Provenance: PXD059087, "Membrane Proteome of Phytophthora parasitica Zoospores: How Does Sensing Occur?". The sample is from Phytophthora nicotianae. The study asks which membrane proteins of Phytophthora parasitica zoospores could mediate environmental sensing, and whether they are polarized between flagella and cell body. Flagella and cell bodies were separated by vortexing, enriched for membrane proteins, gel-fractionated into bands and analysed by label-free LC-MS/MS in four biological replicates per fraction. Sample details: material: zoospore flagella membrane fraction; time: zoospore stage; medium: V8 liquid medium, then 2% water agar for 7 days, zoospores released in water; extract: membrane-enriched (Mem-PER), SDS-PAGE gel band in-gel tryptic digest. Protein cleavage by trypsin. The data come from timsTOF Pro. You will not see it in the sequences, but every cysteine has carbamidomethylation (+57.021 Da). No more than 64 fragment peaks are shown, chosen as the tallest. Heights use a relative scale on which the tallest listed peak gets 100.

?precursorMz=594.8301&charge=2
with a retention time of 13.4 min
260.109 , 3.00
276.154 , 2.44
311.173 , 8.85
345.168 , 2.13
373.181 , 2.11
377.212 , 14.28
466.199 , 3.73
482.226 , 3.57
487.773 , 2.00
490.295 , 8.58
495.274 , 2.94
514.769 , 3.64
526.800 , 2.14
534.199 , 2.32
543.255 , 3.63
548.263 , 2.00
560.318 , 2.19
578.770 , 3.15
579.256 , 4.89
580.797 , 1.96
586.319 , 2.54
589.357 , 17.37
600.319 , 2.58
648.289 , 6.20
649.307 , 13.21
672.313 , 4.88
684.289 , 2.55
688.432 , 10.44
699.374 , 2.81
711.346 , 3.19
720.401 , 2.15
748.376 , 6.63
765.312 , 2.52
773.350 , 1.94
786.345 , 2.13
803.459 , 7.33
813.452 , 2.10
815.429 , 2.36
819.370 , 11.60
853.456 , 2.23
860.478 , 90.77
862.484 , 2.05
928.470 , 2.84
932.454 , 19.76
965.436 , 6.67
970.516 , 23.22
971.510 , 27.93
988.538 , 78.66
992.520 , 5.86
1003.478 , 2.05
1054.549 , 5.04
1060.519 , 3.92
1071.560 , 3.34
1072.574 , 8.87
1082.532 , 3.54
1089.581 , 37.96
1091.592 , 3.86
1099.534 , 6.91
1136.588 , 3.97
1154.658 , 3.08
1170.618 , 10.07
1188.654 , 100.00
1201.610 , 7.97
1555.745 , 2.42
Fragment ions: y2 +EK at 276.154; y3 +T at 377.212; y4 +I at 490.295; y5 +V at 589.357; y6 +V at 688.432; y7 +D at 803.459; y8 +G at 860.478; y9 +Q at 988.538; y10 +T at 1089.581; b7 at 699.374; y9-H2O at 970.516; y9-NH3 at 971.510; y10-H2O at 1071.560; y10-NH3 at 1072.574; b3-H2O at 311.173; prec-NH3(2+) at 586.319; prec at 1188.654
Candidate: VTQGDVVITEK
How sure: 99%
Other contenders: none
PTMs: none | Intensity explained: 69% | Neutral mass: 1187.646 Da | Order not fixed by the main ion series: E10-K11